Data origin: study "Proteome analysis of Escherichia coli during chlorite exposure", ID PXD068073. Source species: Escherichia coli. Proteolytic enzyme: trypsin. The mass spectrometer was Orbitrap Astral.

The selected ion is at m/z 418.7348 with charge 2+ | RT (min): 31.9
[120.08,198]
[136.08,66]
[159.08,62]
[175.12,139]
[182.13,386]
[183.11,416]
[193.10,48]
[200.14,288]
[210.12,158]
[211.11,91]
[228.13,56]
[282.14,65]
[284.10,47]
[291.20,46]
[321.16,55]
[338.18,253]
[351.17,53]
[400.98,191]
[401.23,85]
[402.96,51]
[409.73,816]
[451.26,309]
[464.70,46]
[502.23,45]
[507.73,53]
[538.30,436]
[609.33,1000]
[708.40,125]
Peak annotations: 175.12 = y_1, 338.18 = y_2, 451.26 = y_3, 538.30 = y_4, 609.33 = y_5, 708.40 = y_6, 228.13 = b_2, 321.16 = y_2-NH3, 210.12 = b_2-H2O, 211.11 = b_2-NH3, 282.14 = b_3-NH3, 200.14 = a_2, 409.73 = precursor-H2O++, 159.08 = int. AS, 136.08 = imm(Y)
Best candidate: QVASLYR
Estimated probability: 0.99
Modifications: none
Elemental formula: C37H61N11O11
Calculated mass: 835.4552 Da
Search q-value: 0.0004
Protein's organism: Escherichia coli
Precursor neutral mass: 835.455 Da